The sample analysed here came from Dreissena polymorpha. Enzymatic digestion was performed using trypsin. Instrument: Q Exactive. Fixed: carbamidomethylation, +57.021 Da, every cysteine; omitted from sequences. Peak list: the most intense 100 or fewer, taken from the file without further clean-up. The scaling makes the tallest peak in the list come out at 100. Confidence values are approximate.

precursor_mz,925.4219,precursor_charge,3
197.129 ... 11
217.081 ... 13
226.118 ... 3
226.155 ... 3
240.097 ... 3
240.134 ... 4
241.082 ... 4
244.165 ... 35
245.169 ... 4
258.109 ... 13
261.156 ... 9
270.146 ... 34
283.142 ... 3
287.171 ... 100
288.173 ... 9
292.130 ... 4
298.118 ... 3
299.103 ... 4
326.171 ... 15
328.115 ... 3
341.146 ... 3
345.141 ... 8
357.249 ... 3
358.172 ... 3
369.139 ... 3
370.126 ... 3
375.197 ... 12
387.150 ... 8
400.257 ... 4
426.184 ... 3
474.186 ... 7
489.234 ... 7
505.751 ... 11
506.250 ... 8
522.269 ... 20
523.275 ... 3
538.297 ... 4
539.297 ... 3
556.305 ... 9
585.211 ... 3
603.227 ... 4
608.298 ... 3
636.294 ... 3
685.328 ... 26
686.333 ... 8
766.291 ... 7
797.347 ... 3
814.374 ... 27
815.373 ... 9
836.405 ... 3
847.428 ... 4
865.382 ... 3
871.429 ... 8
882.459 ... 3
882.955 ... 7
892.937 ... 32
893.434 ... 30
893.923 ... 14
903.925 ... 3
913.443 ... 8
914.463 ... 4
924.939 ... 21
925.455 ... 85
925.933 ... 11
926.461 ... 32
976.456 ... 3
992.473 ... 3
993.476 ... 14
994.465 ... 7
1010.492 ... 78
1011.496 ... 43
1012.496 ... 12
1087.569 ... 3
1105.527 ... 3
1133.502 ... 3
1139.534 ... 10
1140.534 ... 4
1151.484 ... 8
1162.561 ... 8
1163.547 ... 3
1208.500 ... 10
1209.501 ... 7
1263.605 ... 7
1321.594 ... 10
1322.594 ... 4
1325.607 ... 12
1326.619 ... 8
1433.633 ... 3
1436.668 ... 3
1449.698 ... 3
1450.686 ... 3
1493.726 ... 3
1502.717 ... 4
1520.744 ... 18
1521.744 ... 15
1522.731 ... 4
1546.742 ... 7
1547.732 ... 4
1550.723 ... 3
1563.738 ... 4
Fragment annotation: 261.156 y2 | 375.197 y3 | 522.269 y4 | 685.328 y5 | 814.374 y6 | 913.443 y7 | 1010.492 y8 | 505.751 y8^2 | 1139.534 y9 | 1325.607 y10 | 217.081 b2 | 345.141 b3 | 474.186 b4 | 603.227 b5 | 766.291 b6 | 1151.484 b9 | 1208.500 b10 | 1321.594 b11 | 358.172 y3-NH3 | 797.347 y6-NH3 | 992.473 y8-H2O | 993.476 y8-NH3 | 1436.668 y11-NH3 | 328.115 b3-NH3 | 585.211 b5-H2O | 326.171 int(EPV) | 369.139 int(EQE-H2O) | 387.150 int(EQE) | 489.234 int(PVEY) | 506.250 y8^2 M+1 | 523.275 y4 M+1 | 686.333 y5 M+1 | 815.373 y6 M+1 | 1011.496 y8 M+1 | 1012.496 y8 M+2 | 1140.534 y9 M+1 | 1209.501 b10 M+1 | 1322.594 b11 M+1 | 1326.619 y10 M+1
Putative peptide: SEQEEYQKEGIQWEPVEYFNNK [99%]
Modifications: none | Calculated mass: 2773.2508 Da | Precursor error: -2.5 ppm | Intensity explained: 42% | Backbone bonds with an ion: 17 of 21 | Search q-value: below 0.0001 | Protein match: Uncharacterized protein (DPMN_013757, A0A9D4S3Y4) | Residues: 87-108 | Neutral mass: 2773.244 Da